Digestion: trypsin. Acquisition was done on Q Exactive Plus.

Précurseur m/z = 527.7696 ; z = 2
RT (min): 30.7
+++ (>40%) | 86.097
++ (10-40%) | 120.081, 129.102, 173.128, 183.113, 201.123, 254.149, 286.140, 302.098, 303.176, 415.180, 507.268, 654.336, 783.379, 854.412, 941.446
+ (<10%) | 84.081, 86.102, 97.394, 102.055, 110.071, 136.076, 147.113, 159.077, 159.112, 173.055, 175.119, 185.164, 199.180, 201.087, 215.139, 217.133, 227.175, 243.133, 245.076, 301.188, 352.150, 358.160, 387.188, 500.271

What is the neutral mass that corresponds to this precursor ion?
1053.525 Da, the result of (m/z minus 1.00728) times 2.

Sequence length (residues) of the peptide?
Its length is 9 residues.

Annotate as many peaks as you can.
ion	m/z
y1 +R	175.119
y4 +GQF	507.268
y5 +F	654.336
y6 +E	783.379
y7 +A	854.412
y8 +S	941.446
b2 +LS	201.123
b2-H2O	183.113
b3-H2O	254.149
a2	173.128
SA internal	159.077
AE internal	201.087
imm(L/I)	86.097
imm(E)	102.055
imm(F)	120.081

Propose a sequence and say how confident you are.
LSAEFGQFR, 0.99

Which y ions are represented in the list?
y1, y4, y5, y6, y7 and y8.

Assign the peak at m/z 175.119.
The peak at m/z 175.119 is assigned to y1, which represents the last residue (R), charge 1+.

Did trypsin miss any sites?
No site was missed.